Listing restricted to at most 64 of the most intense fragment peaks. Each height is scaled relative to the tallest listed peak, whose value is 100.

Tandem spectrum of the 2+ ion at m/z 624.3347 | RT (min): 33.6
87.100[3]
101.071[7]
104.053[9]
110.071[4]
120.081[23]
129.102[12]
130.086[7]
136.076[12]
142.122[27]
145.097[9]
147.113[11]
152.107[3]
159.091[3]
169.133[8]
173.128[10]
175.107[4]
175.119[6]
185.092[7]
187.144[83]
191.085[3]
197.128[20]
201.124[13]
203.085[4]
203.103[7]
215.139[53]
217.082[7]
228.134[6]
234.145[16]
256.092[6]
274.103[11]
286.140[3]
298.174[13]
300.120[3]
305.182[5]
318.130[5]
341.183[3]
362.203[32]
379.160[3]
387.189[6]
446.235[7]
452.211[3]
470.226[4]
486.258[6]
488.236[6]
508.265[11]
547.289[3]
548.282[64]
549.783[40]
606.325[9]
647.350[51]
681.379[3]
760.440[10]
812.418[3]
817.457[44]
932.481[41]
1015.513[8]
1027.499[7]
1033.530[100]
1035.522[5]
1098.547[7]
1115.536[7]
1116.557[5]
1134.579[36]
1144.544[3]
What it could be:
#1 ITTDGLVWGASK (0.99)
Mods: none; Error: -0.7 ppm; Share of listed intensity explained: 73%; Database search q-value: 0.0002; Observed mass: 1246.655 Da
Matched peaks: 147.11 is y1+ | 234.15 is y2+ | 305.18 is y3+ | 362.20 is y4+ | 548.28 is y5+ | 647.35 is y6+ | 760.44 is y7+ | 817.46 is y8+ | 932.48 is y9+ | 1033.53 is y10+ | 1134.58 is y11+ | 215.14 is b2+ | 488.24 is b5+ | 129.10 is y1-H2O+ | 130.09 is y1-NH3+ | 1015.51 is y10-H2O+ | 508.27 is y10-H2O++ | 197.13 is b2-H2O+ | 298.17 is b3-H2O+ | 470.23 is b5-H2O+ | 187.14 is a2+ | 175.11 is int TT-CO | 185.09 is int TT-H2O | 203.10 is int TT | 217.08 is int TD | 256.09 is int TDG-H2O | 274.10 is int TDG | 286.14 is int DGL | 300.12 is int TTD-H2O | 318.13 is int TTD | 387.19 is int TDGL | 159.09 is imm. W

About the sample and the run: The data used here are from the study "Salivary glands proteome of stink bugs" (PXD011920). Salivary glands of four mature females per species dissected, sonicated in extraction buffer, centrifuged; reduced, alkylated, 2D Clean-Up Kit, in-solution trypsin digestion; nanoLC-ESI Q Exactive Plus, positive mode. Experimental condition: material: salivary glands (mature females); extract: soluble protein, trypsin digest. Proteins were subjected to digestion with trypsin. Acquisition instrument: Q Exactive Plus.